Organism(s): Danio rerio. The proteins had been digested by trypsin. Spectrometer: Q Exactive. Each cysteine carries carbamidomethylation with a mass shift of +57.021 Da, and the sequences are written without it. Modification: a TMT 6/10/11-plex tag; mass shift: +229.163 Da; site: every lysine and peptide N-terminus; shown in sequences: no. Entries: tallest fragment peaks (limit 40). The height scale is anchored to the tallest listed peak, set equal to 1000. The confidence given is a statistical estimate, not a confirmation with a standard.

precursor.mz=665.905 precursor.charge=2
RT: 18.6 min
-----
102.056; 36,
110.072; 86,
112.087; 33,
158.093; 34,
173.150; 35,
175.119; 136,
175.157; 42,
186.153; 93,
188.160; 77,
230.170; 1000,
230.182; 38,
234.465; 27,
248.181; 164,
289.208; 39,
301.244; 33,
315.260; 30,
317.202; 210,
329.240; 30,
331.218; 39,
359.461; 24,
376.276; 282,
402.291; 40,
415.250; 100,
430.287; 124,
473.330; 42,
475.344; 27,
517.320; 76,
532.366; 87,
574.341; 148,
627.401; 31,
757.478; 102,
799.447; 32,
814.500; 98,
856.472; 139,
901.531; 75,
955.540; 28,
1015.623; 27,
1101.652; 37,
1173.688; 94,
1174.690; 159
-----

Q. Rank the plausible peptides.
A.
1) SLSGPQGVK [near certain, 99%]

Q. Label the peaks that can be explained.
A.
- tag ion, 230.170
- y1, 376.276
- b1, 317.202
- b4, 574.341
- b7, 856.472
- b2, 430.287
- y5, 757.478
- y6, 814.500
- y3, 532.366
- b3, 517.320
- y7, 901.531
- a2, 402.291
- a1, 289.208
- b6, 799.447
- b8, 955.540
- y2, 475.344